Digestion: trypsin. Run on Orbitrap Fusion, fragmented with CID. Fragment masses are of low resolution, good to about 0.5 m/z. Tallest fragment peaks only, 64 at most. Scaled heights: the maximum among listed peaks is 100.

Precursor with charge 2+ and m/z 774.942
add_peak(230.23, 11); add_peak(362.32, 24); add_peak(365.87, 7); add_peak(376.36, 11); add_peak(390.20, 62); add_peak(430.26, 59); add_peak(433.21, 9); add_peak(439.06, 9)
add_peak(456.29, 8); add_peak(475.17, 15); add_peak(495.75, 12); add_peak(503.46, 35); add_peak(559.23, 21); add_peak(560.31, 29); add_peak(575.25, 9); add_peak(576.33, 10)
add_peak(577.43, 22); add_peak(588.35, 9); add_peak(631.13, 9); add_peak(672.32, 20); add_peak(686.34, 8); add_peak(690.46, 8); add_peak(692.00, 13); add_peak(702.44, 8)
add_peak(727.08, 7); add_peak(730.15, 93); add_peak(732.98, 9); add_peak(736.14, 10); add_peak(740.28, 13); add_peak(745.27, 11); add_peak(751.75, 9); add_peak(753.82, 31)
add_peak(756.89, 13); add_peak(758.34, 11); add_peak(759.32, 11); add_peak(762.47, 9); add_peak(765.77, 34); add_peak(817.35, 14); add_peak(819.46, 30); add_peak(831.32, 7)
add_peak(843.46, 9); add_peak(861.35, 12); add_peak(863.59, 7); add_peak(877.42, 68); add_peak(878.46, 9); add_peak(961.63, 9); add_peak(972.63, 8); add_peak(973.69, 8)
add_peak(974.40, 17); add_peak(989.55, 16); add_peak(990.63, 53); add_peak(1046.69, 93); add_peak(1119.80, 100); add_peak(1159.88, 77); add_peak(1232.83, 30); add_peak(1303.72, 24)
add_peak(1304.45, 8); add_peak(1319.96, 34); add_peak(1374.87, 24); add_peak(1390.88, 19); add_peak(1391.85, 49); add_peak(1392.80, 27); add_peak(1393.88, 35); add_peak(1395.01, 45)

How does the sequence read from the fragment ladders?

The precursor, m/z 774.942 with charge state 2+, has neutral mass 1547.869 Da.

y ions, from the C-terminus, starting at water plus a proton (19.018):
y? 430.26: +411.24 = a gap that this step does not resolve
y? 559.23: +128.97 = E
y? 672.32: +113.09 = L/I
y? 819.46: +147.14 = F
y? 989.55: +170.09 = perhaps A + V, or G + L/I (order unknown)
y? 1046.69: +57.14 = G
y? 1159.88: +113.19 = L/I
MH+ - last y ion: 389.00 = C(+57.02) with the terminal +229.16

Start at 1.007 (a proton) and follow the b series from the N-terminus:
b1 390.20: +389.19 = C(+57.02) with the terminal +229.16
b2 503.46: +113.26 = L/I
b3 560.31: +56.85 = G
b? 730.15: +169.84 = perhaps A + V, or G + L/I (order unknown)
b? 877.42: +147.27 = F
b? 990.63: +113.21 = L/I
b? 1119.80: +129.17 = E
b? 1232.83: +113.03 = L/I
b? 1303.72: +70.89 = A
b? 1374.87: +71.15 = A
(MH+ - H2O) less the final b ion: 156.00 = R

So far the sequence reads [TMT6plex]-C[Carbamidomethyl]LG{169.84}FLELAAR, with masses in place of the unread parts. L is written for L/I.

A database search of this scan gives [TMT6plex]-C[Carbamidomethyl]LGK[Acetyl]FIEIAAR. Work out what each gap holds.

169.84 = K[Acetyl] (calculated 170.106)
Calculated mass 1547.870 Da; observed 1547.869 Da.

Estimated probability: 99%
Fragment ions:
430.26 → y4
559.23 → y5
672.32 → y6
819.46 → y7
989.55 → y8
1046.69 → y9
1159.88 → y10
390.20 → b1
503.46 → b2
560.31 → b3
730.15 → b4
877.42 → b5
990.63 → b6
1119.80 → b7
1232.83 → b8
1303.72 → b9
1374.87 → b10
362.32 → a1
475.17 → a2
702.44 → a4
495.75 → b6++ or y8++
972.63 → b6-H2O or y8-NH3
765.77 → parent-H2O++
878.46 → b5 isotope